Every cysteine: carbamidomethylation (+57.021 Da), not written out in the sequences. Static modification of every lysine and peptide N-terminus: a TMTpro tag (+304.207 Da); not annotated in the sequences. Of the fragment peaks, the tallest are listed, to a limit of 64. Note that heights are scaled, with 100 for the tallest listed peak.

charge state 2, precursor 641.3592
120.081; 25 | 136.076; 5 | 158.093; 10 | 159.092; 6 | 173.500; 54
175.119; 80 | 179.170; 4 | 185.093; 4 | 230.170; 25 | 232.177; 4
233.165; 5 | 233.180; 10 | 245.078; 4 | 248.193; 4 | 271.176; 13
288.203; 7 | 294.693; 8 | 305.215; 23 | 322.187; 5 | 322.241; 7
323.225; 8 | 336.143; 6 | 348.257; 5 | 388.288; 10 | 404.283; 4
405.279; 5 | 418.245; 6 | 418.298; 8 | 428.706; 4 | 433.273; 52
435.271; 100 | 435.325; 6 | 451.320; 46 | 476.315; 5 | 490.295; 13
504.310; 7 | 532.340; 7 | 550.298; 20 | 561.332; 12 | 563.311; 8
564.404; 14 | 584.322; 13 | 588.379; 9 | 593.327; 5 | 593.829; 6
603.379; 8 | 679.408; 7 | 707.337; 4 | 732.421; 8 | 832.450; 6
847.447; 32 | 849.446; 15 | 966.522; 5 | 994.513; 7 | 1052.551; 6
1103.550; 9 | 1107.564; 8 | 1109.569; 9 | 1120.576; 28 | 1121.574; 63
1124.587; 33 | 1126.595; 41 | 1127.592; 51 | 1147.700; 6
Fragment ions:
* 175.119 = y1
* 288.203 = y2
* 435.271 = y3
* 550.298 = y4
* 849.446 = y7
* 433.273 = b1
* 490.295 = b2
* 603.379 = b3
* 732.421 = b4
* 847.447 = b5
* 994.513 = b6
* 158.093 = y1-NH3
* 271.176 = y2-NH3
* 418.245 = y3-NH3
* 405.279 = a1
* 966.522 = a6
* 120.081 = immonium F
* 305.215 = intact tag
Rank 1: QGLEDFLR - secure
Mods: only the fixed ones
Formula: C51[13C]7H93N13[15N]2O17
Calculated monoisotopic mass: 1280.7049 Da
Share of listed intensity explained: 42%
From protein: Sorting nexin 10 (Snx10, A0A8I6APC8)
Measured neutral mass: 1280.704 Da
Order not shown by the fragments: none

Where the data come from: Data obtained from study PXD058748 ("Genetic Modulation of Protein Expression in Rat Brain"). Origin (species): Rattus norvegicus. Protein digestion was performed with trypsin. Mass spectrometer: Orbitrap Fusion. Fragmentation method: HCD.